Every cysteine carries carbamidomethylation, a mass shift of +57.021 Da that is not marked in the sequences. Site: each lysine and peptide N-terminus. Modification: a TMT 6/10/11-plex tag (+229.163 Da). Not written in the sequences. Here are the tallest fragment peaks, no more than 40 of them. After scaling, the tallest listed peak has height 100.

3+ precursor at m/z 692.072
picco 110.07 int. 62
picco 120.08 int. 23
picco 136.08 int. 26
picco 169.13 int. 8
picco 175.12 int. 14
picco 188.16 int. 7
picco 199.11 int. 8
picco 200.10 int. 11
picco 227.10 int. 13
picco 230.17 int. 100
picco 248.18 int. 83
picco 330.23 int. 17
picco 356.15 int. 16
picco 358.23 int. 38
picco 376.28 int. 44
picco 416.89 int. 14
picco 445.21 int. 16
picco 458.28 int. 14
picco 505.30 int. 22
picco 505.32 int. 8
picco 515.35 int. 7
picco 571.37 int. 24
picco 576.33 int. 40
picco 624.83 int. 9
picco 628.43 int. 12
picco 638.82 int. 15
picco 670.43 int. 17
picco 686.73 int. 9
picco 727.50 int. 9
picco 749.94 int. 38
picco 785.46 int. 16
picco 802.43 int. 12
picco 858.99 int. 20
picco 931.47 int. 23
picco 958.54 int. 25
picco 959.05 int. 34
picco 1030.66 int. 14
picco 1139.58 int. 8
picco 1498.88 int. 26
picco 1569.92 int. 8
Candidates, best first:
#1 QFAPEEISAQVLRK (very strong)
PTMs: only the fixed ones
Chemical formula: C88[13C]8H158N22[15N]2O26
Bonds covered: 7 of 13
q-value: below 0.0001
Measured neutral mass: 2073.194 Da
Labelled peaks: 120.08 imm(F); 199.11 internal PE-CO; 200.10 internal AQ; 227.10 internal PE; 230.17 whole tag; 330.23 a1; 356.15 internal PEE; 358.23 b1; 376.28 y1; 445.21 internal FAPE; 505.30 b2; 515.35 y2-NH3; 576.33 b3; 628.43 y3-NH3; 727.50 y4-NH3; 749.94 y11^2; 785.46 y12^2; 802.43 b5; 931.47 b6; 1030.66 y7; 1498.88 y11; 1569.92 y12

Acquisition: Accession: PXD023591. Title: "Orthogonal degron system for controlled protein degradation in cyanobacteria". Species of origin: Synechococcus elongatus PCC 7942 = FACHB-805. Recorded for this sample: strain: PCC 7942; method: TMT labelling, nanoLC-MS/MS Q Exactive HF-X, HCD DDA; mixed conditions: uninduced, 2 h induced, 4 h induced degron system (3 replicates each). Protease for the digest: trypsin.